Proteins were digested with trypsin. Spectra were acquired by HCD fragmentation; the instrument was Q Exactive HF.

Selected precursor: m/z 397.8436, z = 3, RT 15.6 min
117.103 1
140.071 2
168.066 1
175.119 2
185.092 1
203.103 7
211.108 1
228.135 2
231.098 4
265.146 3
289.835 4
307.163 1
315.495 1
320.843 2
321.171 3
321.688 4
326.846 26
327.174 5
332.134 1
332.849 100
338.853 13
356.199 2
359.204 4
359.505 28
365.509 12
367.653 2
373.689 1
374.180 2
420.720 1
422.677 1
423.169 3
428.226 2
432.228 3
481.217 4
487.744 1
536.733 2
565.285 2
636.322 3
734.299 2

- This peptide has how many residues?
  Length: 10 residues.

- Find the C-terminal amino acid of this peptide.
  Residue: arginine (R).

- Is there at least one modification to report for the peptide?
  Yes, the peptide is modified: phosphorylation on S7.

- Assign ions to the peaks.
  y1 = 175.119; a2 = 203.103; b2 = 231.098; y5^2 = 332.134; y3 = 359.204; y6^2 = 367.653; y7-H2O^2 = 422.677; y7-NH3^2 = 423.169; y4-H3PO4 = 428.226; y8-H3PO4^2 = 432.228; y8^2 = 481.217; y9-H2O^2 = 536.733; y5-H3PO4 = 565.285; y6-H3PO4 = 636.322; y6 = 734.299

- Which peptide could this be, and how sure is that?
  TEVQAHS(+79.97)PSR
Est. probability: 0.98

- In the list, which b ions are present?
  b2.

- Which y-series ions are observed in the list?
  y1, y3, y5, y6 and y8.

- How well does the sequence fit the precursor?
  The m/z calculates to 397.8433, so the error is +0.7 ppm.